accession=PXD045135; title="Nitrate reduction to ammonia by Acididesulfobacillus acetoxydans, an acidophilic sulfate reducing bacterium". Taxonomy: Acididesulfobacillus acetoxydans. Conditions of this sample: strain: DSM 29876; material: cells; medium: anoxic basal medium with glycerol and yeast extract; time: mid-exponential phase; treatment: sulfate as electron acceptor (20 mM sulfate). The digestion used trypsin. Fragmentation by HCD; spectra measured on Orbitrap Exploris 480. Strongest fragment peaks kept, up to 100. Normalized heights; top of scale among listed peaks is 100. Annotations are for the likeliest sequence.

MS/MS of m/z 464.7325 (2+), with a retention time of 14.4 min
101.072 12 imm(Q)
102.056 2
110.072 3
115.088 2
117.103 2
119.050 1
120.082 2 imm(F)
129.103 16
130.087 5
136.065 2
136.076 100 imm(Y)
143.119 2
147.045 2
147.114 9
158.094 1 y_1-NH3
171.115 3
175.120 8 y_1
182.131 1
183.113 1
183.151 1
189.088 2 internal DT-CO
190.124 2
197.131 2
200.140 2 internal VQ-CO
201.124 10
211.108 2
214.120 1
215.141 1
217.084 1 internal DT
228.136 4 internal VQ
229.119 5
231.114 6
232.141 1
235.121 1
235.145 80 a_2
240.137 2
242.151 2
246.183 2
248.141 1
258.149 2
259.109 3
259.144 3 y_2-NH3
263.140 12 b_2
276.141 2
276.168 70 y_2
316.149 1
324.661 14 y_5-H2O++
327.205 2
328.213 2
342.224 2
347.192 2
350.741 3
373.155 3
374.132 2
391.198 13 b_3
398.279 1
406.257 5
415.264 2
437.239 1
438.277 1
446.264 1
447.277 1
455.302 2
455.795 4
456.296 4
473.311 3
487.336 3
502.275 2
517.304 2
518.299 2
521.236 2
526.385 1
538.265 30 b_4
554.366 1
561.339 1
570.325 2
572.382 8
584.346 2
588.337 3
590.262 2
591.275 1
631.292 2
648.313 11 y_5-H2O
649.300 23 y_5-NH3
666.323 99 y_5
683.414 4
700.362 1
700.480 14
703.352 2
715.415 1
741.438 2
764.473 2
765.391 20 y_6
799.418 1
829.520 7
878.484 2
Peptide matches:
1. YVQFDTR (99%)
Modifications: none
Formula: C42H61N11O13
Calculated monoisotopic mass: 927.4450 Da
Mass error: +5.8 ppm
Matched intensity: 71%
Bonds covered: 6 of 6
Protein: Peptidase T (pepT, A0A8S0WWP2)
Measured neutral mass: 927.450 Da
Order not fixed by the main ion series: none
Probable co-eluting peptide: M[+15.9949]NKAELVAAVAEK, charge 3, m/z 463.92; its peaks: 147.114 y_1, 347.192 y_3, 446.264 y_4, 588.337 y_6, 590.262 b_5, 703.352 b_6